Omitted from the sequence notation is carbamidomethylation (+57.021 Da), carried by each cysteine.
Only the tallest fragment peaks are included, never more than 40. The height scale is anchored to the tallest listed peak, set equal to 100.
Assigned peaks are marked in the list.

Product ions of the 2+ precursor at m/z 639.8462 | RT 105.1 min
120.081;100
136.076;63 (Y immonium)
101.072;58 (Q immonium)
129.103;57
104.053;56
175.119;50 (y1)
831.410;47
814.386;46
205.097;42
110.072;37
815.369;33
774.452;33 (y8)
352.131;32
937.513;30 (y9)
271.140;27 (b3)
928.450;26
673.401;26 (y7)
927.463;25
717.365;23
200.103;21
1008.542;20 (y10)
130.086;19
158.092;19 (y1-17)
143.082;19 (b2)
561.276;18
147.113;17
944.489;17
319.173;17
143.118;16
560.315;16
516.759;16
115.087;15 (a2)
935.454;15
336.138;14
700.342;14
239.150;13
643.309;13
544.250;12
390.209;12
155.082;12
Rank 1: AAQAYTGLAASVR
Probability: 0.98
Modifications: none; Molecular formula: C55H91N17O18; Mass error: +3.9 ppm; Matched intensity: 31%; Bonds covered: 6 of 12; Protein match: Membrane protein (BB1131, A0A0H3LIU4)

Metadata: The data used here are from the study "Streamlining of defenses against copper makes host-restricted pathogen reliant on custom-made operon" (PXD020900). The material is from Bordetella bronchiseptica. Recorded for this sample: material: cells; medium: Stainer-Scholte medium. Enzymatic digestion was performed using trypsin. These spectra were measured on Q Exactive.